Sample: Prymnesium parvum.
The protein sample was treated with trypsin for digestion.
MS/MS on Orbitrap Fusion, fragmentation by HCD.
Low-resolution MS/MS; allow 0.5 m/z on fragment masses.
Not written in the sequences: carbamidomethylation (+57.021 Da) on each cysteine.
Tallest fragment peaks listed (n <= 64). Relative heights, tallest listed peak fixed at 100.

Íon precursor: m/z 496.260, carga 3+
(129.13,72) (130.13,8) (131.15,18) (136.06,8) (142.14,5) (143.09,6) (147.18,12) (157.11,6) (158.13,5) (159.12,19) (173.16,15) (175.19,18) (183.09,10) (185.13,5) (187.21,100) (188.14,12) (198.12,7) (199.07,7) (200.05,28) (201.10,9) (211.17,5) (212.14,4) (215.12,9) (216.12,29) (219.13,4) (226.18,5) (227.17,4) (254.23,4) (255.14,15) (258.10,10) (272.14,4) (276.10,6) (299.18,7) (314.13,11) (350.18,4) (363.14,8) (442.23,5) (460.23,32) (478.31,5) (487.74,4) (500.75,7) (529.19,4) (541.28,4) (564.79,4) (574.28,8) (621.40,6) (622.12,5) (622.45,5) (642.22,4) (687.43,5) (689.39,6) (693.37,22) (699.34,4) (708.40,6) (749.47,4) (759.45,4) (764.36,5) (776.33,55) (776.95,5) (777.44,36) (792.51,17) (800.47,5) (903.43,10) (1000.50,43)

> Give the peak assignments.
147.18: y1 +K
276.10: y2 +E
363.14: y3 +S
460.23: y4 +P
574.28: y5 +N
687.43: y6 +L
903.43: y8 +SE
1000.50: y9 +P
500.75: y9^2
564.79: y10^2 +K
708.40: y13^2 +SLS
159.12: b2 +AS
272.14: b3 +L
800.47: b8
129.13: y1-18
258.10: y2-18
442.23: y4-18
254.23: b3-18
255.14: b3-17
131.15: a2

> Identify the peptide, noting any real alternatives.
ASLSKPSELNPSEK
How sure: confident, 99%
Also possible: none

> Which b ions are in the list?
b2, b3 and b8.

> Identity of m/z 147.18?
That peak, m/z 147.18, is y1: the last residue (K), charge 1+.

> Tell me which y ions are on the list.
y1, y2, y3, y4, y5, y6, y8, y9, y10 and y13.

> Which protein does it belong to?
Nucleoside-diphosphate kinase (AB1Y20_013853, A0AB34IGK2), residues 295 to 308.